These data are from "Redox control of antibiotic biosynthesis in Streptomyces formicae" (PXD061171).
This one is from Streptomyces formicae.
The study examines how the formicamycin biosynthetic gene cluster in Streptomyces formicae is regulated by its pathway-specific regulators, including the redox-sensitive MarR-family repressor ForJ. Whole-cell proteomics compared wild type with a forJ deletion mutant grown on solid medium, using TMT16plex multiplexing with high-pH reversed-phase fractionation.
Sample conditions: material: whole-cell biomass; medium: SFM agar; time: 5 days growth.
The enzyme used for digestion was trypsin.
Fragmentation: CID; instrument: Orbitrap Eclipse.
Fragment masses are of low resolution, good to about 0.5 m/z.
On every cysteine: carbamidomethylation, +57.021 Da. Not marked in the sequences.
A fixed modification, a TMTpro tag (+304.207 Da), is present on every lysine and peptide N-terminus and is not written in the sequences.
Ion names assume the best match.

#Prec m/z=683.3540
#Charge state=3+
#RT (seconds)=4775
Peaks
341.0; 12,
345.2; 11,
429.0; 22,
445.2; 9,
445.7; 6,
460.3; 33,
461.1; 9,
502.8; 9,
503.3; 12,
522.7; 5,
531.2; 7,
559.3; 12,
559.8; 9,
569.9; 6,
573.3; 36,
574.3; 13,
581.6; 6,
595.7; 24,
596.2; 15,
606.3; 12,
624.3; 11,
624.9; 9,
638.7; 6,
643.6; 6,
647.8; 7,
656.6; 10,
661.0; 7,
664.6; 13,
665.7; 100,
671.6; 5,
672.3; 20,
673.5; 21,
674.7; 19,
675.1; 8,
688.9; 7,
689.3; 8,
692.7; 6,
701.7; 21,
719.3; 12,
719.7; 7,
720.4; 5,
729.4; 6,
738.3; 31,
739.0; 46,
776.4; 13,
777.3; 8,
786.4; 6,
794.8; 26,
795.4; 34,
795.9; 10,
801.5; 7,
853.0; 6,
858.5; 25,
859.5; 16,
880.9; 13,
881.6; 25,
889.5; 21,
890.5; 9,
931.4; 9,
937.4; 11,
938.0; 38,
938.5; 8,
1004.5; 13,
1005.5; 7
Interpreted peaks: y3 = 345.2; y4 = 460.3; y5 = 573.3; y6 = 672.3; y7 = 801.5; y8 = 858.5; y13^2 = 665.7; b3 = 606.3; b5 = 776.4; b6 = 889.5; b7 = 1004.5; b8^2 = 531.2; b9^2 = 595.7; b10^2 = 624.3; b11^2 = 688.9; b12^2 = 738.3; b13^2 = 795.4; b15^2 = 880.9; b16^2 = 937.4; b12-18^2 = 729.4; y4 M+1 = 461.1; y5 M+1 = 574.3; y8 M+1 = 859.5; b6 M+1 = 890.5; b7 M+1 = 1005.5
Likeliest peptide: GDELGLDGEGEVIDGLR - almost certain
Formula: C80[13C]7H143N21[15N]2O33
Calculated mass: 2047.0394 Da
Mass error: +0.4 ppm
Cleavages seen: 14 of 16
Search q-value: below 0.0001
Measured neutral mass: 2047.040 Da